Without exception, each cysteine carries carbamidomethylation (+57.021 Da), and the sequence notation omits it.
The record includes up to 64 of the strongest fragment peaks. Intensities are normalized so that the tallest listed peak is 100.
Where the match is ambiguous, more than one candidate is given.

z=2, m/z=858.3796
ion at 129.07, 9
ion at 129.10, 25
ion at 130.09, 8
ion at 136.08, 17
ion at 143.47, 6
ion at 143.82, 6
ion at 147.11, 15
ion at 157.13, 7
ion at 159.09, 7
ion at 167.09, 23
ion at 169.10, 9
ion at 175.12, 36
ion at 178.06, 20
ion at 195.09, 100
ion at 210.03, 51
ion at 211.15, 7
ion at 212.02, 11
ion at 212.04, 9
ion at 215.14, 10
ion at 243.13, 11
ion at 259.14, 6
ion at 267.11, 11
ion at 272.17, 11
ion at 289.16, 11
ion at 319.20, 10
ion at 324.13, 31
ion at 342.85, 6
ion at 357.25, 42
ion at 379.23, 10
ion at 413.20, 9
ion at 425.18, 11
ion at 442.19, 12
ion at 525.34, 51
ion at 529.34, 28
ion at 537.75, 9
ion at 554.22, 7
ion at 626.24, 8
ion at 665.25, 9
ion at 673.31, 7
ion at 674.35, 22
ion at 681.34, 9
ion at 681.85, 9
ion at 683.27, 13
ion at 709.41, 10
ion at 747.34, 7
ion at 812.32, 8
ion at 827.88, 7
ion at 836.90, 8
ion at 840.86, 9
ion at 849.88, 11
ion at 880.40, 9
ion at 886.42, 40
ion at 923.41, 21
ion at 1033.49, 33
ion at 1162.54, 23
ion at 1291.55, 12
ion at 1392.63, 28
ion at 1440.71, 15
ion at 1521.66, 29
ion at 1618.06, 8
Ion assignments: 167.09 = a(2); 175.12 = y(1); 195.09 = b(2); 267.11 = internal HE; 324.13 = b(3); 425.18 = b(4); 554.22 = b(5); 665.25 = b(6)-H2O; 674.35 = y(5); 683.27 = b(6); 812.32 = b(7)-H2O; 886.42 = y(7); 1033.49 = y(8); 1162.54 = y(9); 1392.63 = y(11); 1521.66 = y(12)
Putative peptide: GHETEEFPDEEQLR, 99%
Elemental formula: C72H106N20O29
Precursor mass error: +0.7 ppm
Explained intensity: 42%
Cleavages seen: 8 of 13
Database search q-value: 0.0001
Neutral mass: 1714.745 Da
Order not fixed by the main ion series: G1-H2, P8-D9, E10-L13

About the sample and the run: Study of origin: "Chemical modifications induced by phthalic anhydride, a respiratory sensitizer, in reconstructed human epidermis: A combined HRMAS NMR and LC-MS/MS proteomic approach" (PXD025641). The sample material stems from Homo sapiens. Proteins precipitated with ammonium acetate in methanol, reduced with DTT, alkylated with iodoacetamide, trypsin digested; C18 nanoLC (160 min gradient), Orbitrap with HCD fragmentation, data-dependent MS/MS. Sample details: material: reconstructed human epidermis; treatment: phthalic anhydride (13C). Digestion protease: trypsin. MS used: Q Exactive HF.